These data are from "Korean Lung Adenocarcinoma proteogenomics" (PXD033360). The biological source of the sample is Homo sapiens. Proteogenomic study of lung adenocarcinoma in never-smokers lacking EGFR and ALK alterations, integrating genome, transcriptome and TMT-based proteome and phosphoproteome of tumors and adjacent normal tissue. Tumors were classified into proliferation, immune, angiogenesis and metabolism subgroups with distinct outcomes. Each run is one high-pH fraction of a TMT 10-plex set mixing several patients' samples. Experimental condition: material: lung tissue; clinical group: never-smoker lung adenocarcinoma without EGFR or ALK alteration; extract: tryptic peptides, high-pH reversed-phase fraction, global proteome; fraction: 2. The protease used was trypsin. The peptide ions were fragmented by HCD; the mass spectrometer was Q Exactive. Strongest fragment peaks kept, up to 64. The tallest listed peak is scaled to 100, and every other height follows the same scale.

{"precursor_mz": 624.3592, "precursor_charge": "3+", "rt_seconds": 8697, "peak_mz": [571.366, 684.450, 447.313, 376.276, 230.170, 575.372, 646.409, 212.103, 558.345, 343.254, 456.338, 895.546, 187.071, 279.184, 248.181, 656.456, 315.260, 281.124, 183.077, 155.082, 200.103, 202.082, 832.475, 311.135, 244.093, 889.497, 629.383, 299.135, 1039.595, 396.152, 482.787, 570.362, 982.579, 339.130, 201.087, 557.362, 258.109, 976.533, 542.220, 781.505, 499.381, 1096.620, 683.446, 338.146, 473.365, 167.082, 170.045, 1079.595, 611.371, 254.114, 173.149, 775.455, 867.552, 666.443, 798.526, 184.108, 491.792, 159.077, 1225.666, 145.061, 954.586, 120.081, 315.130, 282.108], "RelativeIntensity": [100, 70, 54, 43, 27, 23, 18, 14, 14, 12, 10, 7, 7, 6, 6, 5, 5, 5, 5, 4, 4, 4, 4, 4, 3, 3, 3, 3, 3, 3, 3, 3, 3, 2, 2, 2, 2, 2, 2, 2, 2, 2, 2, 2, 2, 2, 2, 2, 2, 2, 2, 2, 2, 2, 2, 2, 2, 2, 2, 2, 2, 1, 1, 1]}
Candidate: [TMT6plex]-LLDLPNSGGEAQAK[TMT6plex] (secure, 99%)
Mods: a TMT 6/10/11-plex tag on the N-terminus and a TMT 6/10/11-plex tag on K14
Calculated mass: 1870.0566 Da
Intensity explained: 90%
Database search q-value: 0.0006
Protein: 3-hydroxyacyl-CoA dehydrogenase type-2 (HSD17B10, Q99714)
Position in protein: 39-52
Species: Homo sapiens
Neutral mass: 1870.056 Da
Termini: one end was not made by the enzyme
Peaks accounted for: 376.276 = y1, 447.313 = y2, 575.372 = y3, 646.409 = y4, 775.455 = y5, 832.475 = y6, 889.497 = y7, 976.533 = y8, 343.254 = b1, 456.338 = b2, 571.366 = b3, 684.450 = b4, 781.505 = b5, 895.546 = b6, 982.579 = b7, 1039.595 = b8, 1096.620 = b9, 1225.666 = b10, 557.362 = y3-H2O, 558.345 = y3-NH3, 629.383 = y4-NH3, 666.443 = b4-H2O, 1079.595 = b9-NH3, 315.260 = a1, 656.456 = a4, 867.552 = a6, 954.586 = a7, 145.061 = SG internal, 159.077 = GE-CO internal, 183.077 = EA-H2O internal, 184.108 = PN-CO internal, 187.071 = GE internal, 200.103 = AQ internal, 201.087 = EA internal, 202.082 = NS internal, 212.103 = PN internal, 244.093 = GGE internal, 258.109 = GEA internal, 281.124 = PNS-H2O internal, 299.135 = PNS internal, 315.130 = GGEA internal, 542.220 = PNSGGE internal, 230.170 = tag ion